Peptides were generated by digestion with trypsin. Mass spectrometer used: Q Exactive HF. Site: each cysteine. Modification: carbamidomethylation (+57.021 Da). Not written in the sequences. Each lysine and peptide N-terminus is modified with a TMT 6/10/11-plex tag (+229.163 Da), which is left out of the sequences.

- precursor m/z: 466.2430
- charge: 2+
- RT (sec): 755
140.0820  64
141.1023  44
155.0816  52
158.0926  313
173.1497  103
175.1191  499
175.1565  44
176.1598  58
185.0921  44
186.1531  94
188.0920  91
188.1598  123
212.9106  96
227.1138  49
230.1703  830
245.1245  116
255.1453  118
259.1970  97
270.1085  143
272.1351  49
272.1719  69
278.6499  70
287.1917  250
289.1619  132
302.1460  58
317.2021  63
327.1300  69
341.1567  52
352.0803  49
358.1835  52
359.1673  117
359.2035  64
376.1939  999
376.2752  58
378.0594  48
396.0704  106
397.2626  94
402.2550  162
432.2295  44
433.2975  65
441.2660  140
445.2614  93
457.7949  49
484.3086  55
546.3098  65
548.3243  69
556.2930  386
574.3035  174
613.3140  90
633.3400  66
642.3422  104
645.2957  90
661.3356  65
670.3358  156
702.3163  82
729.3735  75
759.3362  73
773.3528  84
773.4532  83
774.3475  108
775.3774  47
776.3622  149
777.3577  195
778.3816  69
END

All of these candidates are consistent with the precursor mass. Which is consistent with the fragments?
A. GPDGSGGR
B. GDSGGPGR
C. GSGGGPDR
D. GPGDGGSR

GPGDGGSR, candidate D.

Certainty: 0.99
Peak identities: 155.0816 -> int(PG); 158.0926 -> y1-NH3; 175.1191 -> y1; 230.1703 -> tag ion; 245.1245 -> y2-NH3; 259.1970 -> a1; 270.1085 -> int(PGD); 287.1917 -> b1; 302.1460 -> y3-NH3; 327.1300 -> int(PGDG); 358.1835 -> y4-H2O; 359.1673 -> y4-NH3; 376.1939 -> y4; 441.2660 -> b3; 556.2930 -> b4; 613.3140 -> b5; 642.3422 -> a6; 645.2957 -> y7; 670.3358 -> b6